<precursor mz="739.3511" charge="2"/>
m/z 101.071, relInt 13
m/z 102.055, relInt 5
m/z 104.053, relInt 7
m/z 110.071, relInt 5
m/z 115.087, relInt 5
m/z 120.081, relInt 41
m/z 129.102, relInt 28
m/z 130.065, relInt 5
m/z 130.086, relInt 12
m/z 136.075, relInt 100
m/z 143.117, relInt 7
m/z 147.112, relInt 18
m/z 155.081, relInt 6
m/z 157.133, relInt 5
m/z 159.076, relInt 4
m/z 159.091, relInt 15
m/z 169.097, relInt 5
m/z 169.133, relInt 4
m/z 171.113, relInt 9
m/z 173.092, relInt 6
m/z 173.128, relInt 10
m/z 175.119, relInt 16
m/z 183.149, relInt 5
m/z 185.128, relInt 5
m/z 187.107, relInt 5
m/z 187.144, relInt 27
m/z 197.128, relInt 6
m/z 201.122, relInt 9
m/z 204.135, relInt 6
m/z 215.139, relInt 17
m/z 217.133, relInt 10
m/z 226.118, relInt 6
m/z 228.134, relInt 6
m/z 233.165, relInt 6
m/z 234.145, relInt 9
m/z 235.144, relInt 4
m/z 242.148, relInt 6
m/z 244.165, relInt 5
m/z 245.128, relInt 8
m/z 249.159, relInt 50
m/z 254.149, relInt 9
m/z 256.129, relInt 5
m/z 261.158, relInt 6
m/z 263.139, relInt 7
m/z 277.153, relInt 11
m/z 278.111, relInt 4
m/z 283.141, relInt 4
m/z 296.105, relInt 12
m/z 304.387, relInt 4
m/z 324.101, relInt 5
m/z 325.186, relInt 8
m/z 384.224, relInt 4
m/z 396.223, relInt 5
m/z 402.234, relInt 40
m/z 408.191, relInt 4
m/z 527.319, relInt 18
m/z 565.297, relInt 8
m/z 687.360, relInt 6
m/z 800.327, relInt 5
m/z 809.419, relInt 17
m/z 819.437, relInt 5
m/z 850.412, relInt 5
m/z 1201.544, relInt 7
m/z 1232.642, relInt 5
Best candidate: YLGGYDPFYPASK
Estimated confidence: very strong, 99%
Calculated monoisotopic mass: 1476.6925 Da; Mass error: -3.3 ppm; Bond coverage: 6 of 12; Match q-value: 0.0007; Order taken from the database: Y1-L2, G3-D6, P7-F8, P10-A11
Peak labels:
m/z 101.071, relInt 13, ion ?
m/z 102.055, relInt 5, ion ?
m/z 104.053, relInt 7, ion ?
m/z 110.071, relInt 5, ion ?
m/z 115.087, relInt 5, ion ?
m/z 120.081, relInt 41, ion immonium F
m/z 129.102, relInt 28, ion y1-H2O
m/z 130.065, relInt 5, ion ?
m/z 130.086, relInt 12, ion y1-NH3
m/z 136.075, relInt 100, ion immonium Y
m/z 143.117, relInt 7, ion internal-LG-CO
m/z 147.112, relInt 18, ion y1
m/z 155.081, relInt 6, ion ?
m/z 157.133, relInt 5, ion ?
m/z 159.076, relInt 4, ion internal-AS
m/z 159.091, relInt 15, ion ?
m/z 169.097, relInt 5, ion internal-PA
m/z 169.133, relInt 4, ion ?
m/z 171.113, relInt 9, ion internal-LG
m/z 173.092, relInt 6, ion ?
m/z 173.128, relInt 10, ion ?
m/z 175.119, relInt 16, ion ?
m/z 183.149, relInt 5, ion ?
m/z 185.128, relInt 5, ion ?
m/z 187.107, relInt 5, ion ?
m/z 187.144, relInt 27, ion ?
m/z 197.128, relInt 6, ion ?
m/z 201.122, relInt 9, ion ?
m/z 204.135, relInt 6, ion ?
m/z 215.139, relInt 17, ion ?
m/z 217.133, relInt 10, ion internal-PF-CO
m/z 226.118, relInt 6, ion ?
m/z 228.134, relInt 6, ion internal-LGG
m/z 233.165, relInt 6, ion ?
m/z 234.145, relInt 9, ion y2
m/z 235.144, relInt 4, ion ?
m/z 242.148, relInt 6, ion ?
m/z 244.165, relInt 5, ion ?
m/z 245.128, relInt 8, ion internal-PF
m/z 249.159, relInt 50, ion a2
m/z 254.149, relInt 9, ion ?
m/z 256.129, relInt 5, ion internal-PAS
m/z 261.158, relInt 6, ion ?
m/z 263.139, relInt 7, ion ?
m/z 277.153, relInt 11, ion b2
m/z 278.111, relInt 4, ion internal-GGY
m/z 283.141, relInt 4, ion ?
m/z 296.105, relInt 12, ion ?
m/z 304.387, relInt 4, ion ?
m/z 324.101, relInt 5, ion ?
m/z 325.186, relInt 8, ion ?
m/z 384.224, relInt 4, ion y4-H2O
m/z 396.223, relInt 5, ion ?
m/z 402.234, relInt 40, ion y4
m/z 408.191, relInt 4, ion internal-PFY
m/z 527.319, relInt 18, ion ?
m/z 565.297, relInt 8, ion y5
m/z 687.360, relInt 6, ion ?
m/z 800.327, relInt 5, ion ?
m/z 809.419, relInt 17, ion y7
m/z 819.437, relInt 5, ion ?
m/z 850.412, relInt 5, ion ?
m/z 1201.544, relInt 7, ion y11
m/z 1232.642, relInt 5, ion ?

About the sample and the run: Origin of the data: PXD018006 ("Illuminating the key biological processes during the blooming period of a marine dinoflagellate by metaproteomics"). Derived from Prorocentrum donghaiense. The peptides result from digestion with trypsin. Mass spectrometer Q Exactive HF, fragmentation HCD.